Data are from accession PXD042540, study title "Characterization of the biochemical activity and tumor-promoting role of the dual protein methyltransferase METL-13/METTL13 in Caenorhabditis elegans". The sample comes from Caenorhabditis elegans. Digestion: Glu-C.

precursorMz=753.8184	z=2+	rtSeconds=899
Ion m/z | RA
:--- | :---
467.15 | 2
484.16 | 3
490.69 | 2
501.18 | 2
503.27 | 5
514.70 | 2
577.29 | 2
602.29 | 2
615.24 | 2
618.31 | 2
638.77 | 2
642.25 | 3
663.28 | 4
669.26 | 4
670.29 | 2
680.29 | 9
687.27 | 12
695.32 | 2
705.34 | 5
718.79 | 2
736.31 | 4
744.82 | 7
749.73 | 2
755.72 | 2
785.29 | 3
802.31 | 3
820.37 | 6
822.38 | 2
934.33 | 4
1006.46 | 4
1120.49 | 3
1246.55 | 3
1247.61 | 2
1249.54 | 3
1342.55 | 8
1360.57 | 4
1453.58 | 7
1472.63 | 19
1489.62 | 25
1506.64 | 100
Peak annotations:
618.31 y5
705.34 y6 +S
820.37 y7 +D
1006.46 y8 +W
1120.49 y9 +N
1249.54 y10 +E
687.27 b5
802.31 b6 +D
680.29 b11^2+
484.16 b4-NH3
669.26 b5-H2O
1342.55 b11-NH3
744.82 parent-H2O^2+
1506.64 parent
Assignment: (ac)-TNENWDSDKLNE
How sure: highly likely, 85%
Runners-up: n/a
Modifications: acetylation on the N-terminus | Formula: C62H91N17O27 | Theoretical neutral mass: 1505.6270 Da | Matched intensity: 61% | Backbone bonds with an ion: 7 of 11 | Protein: Zinc finger CCCH domain-containing protein 15 homolog (F27D4.4, Q93618) | Taxon: Caenorhabditis elegans | Observed mass: 1505.622 Da | Stretches of unproven order: T1-N2, D8-N11